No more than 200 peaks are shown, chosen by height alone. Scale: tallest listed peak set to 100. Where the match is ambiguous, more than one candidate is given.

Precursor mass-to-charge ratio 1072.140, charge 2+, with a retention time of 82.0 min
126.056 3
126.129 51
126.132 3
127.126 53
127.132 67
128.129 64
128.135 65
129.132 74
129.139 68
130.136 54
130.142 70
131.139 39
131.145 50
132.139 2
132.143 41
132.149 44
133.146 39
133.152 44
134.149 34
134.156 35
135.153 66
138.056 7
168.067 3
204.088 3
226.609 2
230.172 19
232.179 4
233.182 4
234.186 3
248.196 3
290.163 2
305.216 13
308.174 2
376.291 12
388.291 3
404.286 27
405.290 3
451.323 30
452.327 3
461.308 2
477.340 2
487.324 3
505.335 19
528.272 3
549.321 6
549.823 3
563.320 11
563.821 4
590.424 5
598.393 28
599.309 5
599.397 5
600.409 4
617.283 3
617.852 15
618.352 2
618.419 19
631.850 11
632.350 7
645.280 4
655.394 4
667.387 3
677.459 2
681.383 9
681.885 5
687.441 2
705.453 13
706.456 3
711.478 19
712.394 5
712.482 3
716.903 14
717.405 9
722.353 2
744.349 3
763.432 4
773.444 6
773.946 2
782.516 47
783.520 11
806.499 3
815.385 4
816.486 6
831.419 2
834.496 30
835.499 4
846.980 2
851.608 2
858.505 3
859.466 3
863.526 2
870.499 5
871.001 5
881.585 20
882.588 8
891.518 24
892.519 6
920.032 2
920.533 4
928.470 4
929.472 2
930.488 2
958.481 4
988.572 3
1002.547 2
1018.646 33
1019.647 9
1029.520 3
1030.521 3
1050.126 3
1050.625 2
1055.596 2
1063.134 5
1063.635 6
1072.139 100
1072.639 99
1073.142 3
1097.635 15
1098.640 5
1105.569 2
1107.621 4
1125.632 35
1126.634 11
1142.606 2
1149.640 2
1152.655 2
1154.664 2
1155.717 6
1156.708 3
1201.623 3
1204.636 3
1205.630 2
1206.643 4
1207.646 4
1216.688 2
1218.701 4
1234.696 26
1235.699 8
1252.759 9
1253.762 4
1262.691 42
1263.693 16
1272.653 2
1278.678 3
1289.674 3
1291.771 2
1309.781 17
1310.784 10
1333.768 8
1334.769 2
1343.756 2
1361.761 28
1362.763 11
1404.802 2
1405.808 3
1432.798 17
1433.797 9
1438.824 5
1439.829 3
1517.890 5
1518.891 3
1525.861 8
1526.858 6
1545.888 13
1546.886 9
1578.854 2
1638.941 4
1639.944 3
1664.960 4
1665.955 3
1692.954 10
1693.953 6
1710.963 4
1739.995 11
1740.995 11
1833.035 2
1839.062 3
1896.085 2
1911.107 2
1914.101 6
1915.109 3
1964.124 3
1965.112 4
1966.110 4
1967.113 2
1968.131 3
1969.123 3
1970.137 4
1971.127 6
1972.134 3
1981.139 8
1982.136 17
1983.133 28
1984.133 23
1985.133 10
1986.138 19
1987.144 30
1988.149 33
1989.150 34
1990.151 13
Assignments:
mz,ion
126.13,reporter ion
126.13,reporter ion
127.13,reporter ion
127.13,reporter ion
128.13,reporter ion
128.14,reporter ion
129.13,reporter ion
129.14,reporter ion
130.14,reporter ion
130.14,reporter ion
131.14,reporter ion
131.15,reporter ion
132.14,reporter ion
132.14,reporter ion
132.15,reporter ion
133.15,reporter ion
133.15,reporter ion
134.15,reporter ion
134.16,reporter ion
135.15,reporter ion
305.22,intact tag
308.17,internal HVA
376.29,a1
404.29,b1
405.29,b1 M+1
451.32,y1
452.33,y1 M+1
477.34,a2
487.32,b2-H2O
505.34,b2
563.32,b8++
563.82,b8++ M+1
590.42,a3
598.39,y2
599.40,y2 M+1
600.41,b3-H2O
618.42,b3
631.85,b9++
632.35,b9++ M+1
655.39,y9++
677.46,a4
681.38,b10++
681.89,b10++ M+1
687.44,b4-H2O
705.45,b4
706.46,b4 M+1
711.48,y3
712.48,y3 M+1
716.90,b11++
717.41,b11++ M+1
763.43,y11++
773.44,b12++
773.95,b12++ M+1
782.52,y4
783.52,y4 M+1
806.50,a5
816.49,b5-H2O
834.50,b5
835.50,b5 M+1
846.98,b13++
863.53,a6
870.50,y13++
871.00,y13++ M+1
881.59,y5
882.59,y5 M+1
891.52,b6
892.52,b6 M+1
988.57,b7
1018.65,y6
1019.65,y6 M+1
1063.13,precursor-H2O++
1063.64,precursor-H2O++ M+1
1072.14,precursor++
1072.64,precursor++ M+1
1073.14,precursor++ M+2
1097.64,a8
1098.64,a8 M+1
1107.62,b8-H2O
1125.63,b8
1126.63,b8 M+1
1234.70,a9
1235.70,a9 M+1
1252.76,y8
1253.76,y8 M+1
1262.69,b9
1263.69,b9 M+1
1309.78,y9
1310.78,y9 M+1
1333.77,a10
1334.77,a10 M+1
1343.76,b10-H2O
1361.76,b10
1362.76,b10 M+1
1404.80,a11
1405.81,a11 M+1
1432.80,b11
1433.80,b11 M+1
1438.82,y10
1439.83,y10 M+1
1517.89,a12
1518.89,a12 M+1
1525.86,y11
1526.86,y11 M+1
1545.89,b12
1546.89,b12 M+1
1638.94,y12
1639.94,y12 M+1
1664.96,a13
1665.96,a13 M+1
1692.95,b13
1693.95,b13 M+1
1740.00,y13
1741.00,y13 M+1
Peptide candidates:
1. [+304.2071]-VTLSEGPHHVALFK[+304.2071] (prob. 99%)
PTMs: a TMTpro tag on the N-terminus and a TMTpro tag on K14
Formula: C87[13C]14H161N21[15N]4O25
Calculated mass: 2142.2447 Da
Explained intensity: 81%
Bonds covered: 13 of 13
Precursor neutral mass: 2142.265 Da

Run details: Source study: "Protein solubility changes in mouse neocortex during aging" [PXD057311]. Taxon: Mus musculus. Conditions of this sample: run type: fraction series; material: neocortex; fraction: basic pH fraction 20. For digestion, trypsin was used. Spectra from Orbitrap Exploris 480, fragmentation method HCD.